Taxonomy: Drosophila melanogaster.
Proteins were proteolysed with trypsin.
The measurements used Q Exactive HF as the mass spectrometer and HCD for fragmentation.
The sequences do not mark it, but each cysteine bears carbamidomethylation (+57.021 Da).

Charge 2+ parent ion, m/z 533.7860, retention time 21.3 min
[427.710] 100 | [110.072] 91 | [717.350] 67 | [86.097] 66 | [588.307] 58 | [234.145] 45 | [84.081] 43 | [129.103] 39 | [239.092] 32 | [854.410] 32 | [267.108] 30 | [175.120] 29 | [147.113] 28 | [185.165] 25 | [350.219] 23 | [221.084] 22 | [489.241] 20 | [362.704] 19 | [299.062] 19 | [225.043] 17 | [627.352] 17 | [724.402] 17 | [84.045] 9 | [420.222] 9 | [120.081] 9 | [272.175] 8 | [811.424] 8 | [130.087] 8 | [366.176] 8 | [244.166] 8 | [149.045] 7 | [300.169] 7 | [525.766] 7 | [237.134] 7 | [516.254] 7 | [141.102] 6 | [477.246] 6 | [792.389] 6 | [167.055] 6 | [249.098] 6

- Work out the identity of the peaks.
  175.120 (y1 +R), 489.241 (y4 +ANE), 588.307 (y5 +V), 717.350 (y6 +E), 854.410 (y7 +H), 427.710 (y7++), 477.246 (y8++ +V), 350.219 (b3 +IVH), 185.165 (a2), 237.134 (int. VH), 249.098 (int. HE-H2O), 267.108 (int. HE), 366.176 (int. VHE), 84.045 (E-H2O immonium), 86.097 (L/I immonium), 110.072 (H immonium)

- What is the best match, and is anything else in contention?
  IVHEVANER (confidence 0.99)

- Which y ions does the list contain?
  y1, y4, y5, y6, y7 and y8.

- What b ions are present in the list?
  b3.

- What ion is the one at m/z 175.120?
  At m/z 175.120: y1, corresponding to the last residue (R), charge 1+.